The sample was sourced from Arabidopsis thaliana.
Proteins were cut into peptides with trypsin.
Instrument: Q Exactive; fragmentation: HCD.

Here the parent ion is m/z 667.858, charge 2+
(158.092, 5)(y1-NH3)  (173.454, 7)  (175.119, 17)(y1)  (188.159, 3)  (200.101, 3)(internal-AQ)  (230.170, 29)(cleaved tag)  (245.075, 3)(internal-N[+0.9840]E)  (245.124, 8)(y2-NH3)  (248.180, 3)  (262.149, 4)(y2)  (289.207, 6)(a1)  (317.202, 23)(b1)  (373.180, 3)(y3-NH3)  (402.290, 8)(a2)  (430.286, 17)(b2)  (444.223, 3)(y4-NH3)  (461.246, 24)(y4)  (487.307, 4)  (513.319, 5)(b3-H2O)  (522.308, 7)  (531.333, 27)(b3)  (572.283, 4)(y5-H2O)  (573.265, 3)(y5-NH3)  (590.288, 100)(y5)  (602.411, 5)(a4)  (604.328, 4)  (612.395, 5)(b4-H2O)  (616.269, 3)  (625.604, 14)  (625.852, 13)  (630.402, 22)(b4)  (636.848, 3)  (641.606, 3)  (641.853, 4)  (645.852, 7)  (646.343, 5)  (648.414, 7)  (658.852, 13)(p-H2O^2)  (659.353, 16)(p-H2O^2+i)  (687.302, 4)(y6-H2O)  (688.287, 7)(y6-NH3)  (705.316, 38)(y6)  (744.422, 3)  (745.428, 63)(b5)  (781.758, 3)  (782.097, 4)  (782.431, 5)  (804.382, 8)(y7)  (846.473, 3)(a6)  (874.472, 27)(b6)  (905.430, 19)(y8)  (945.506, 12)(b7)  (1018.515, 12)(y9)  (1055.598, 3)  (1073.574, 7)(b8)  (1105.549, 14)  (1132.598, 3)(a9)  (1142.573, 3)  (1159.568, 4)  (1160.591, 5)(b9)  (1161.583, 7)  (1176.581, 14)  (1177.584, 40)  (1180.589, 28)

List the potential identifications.
1. [+229.1629]-SITVN[+0.9840]EAQSR - firm

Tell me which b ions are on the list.
b1, b2, b3, b4, b5, b6, b7, b8 and b9.

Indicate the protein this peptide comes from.
Glycine-rich RNA-binding protein 7 (RBG7, Q03250), residues 78 to 87; the same sequence is also encoded elsewhere (other genes: 3).

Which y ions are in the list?
y1, y2, y4, y5, y6, y7, y8 and y9.

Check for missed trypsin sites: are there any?
The peptide contains none.